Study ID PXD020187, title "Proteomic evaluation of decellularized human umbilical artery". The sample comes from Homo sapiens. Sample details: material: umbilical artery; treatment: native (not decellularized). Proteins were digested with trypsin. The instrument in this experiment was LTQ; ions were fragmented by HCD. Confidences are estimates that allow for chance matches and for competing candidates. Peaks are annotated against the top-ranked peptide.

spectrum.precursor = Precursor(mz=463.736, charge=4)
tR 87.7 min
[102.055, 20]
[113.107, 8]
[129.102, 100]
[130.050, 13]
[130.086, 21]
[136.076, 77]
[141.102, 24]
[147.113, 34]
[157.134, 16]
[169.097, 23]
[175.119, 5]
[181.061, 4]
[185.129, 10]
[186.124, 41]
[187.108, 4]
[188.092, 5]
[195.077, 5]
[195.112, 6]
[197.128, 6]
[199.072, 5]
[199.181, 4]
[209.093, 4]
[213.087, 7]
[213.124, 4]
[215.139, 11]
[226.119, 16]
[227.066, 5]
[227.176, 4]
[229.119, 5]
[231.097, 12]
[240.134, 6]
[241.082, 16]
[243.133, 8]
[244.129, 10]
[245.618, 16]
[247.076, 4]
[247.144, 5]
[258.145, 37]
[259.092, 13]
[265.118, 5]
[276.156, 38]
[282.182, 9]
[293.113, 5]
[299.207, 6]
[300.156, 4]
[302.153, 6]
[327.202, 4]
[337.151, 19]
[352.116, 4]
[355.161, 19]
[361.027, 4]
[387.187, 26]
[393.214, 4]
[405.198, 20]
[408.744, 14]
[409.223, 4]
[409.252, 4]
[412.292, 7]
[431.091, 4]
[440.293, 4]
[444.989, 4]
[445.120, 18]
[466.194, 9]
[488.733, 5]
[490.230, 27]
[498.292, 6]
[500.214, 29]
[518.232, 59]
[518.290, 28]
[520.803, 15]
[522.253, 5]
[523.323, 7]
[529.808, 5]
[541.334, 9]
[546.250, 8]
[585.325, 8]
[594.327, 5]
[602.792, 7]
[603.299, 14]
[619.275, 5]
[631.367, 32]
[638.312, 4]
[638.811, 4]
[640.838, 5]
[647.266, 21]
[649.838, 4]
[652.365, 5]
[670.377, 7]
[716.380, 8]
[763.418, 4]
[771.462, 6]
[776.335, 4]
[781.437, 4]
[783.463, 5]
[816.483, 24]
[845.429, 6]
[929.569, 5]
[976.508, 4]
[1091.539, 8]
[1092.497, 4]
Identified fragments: 147.113 [y1], 276.156 [y2], 405.198 [y3], 631.367 [y5], 816.483 [y6], 408.744 [y6++], 929.569 [y7], 529.808 [y8++], 594.327 [y9++], 129.102 [y1-H2O], 130.086 [y1-NH3], 258.145 [y2-H2O], 387.187 [y3-H2O], 520.803 [y8-H2O++], 585.325 [y9-H2O++], 227.066 [b2-H2O], 355.161 [b3-H2O], 647.266 [b5-H2O], 102.055 [a1], 199.181 [internal-LL-CO], 215.139 [internal-EI-CO], 227.176 [internal-LL], 231.097 [internal-EE-CO], 241.082 [internal-EE-H2O], 243.133 [internal-EI], 244.129 [internal-DK], 259.092 [internal-EE], 265.118 [internal-YE-CO], 293.113 [internal-YE], 299.207 [internal-IK(cam)], 412.292 [internal-IK(cam)L], 541.334 [internal-EIK(cam)L], 136.076 [Y immonium]
Putative peptide: EDKYEEEIK(cam)LLEEK
Match probability: 90%
Elemental formula: C81H130N18O31
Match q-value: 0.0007
Protein: Tropomyosin beta chain (TPM2, P07951)
Location: 218-231
Organism: Homo sapiens
Precursor neutral mass: 1850.915 Da